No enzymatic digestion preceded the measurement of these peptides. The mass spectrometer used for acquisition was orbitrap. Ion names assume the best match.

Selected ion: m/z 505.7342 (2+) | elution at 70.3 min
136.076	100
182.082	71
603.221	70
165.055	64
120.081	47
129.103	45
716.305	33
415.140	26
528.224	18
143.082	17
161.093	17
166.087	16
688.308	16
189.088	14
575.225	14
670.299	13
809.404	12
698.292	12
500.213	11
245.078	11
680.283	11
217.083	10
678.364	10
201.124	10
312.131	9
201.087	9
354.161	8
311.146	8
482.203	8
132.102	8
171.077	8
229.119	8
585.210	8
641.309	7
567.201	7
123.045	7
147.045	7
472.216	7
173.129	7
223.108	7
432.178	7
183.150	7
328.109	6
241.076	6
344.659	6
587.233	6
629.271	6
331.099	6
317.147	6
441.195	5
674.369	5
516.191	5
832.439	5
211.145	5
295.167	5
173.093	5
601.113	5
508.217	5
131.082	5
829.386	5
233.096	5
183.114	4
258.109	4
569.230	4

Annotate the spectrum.
y(1) +Y 182.082; y(2) +L 295.167; b(2) +ST 189.088; b(5) +SSH 500.213; b(6) +C 603.221; b(7) +L 716.305; b(8) +L 829.386; b(2)-H2O 171.077; b(3)-H2O 258.109; b(5)-H2O 482.203; b(6)-H2O 585.210; b(7)-H2O 698.292; a(2) 161.093; a(5) 472.216; a(6) 575.225; a(7) 688.308; internal-SSH 312.131; internal-SHC 328.109; internal-HCL 354.161; internal-SSHC 415.140; internal-SHCL 441.195; Y immonium 136.076

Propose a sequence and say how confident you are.
* STSSHCLLY (prob. 0.99)

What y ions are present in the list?
y1 and y2.

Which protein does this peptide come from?
Zinc finger BED domain-containing protein 5 (ZBED5, Q49AG3), residues 367 to 375.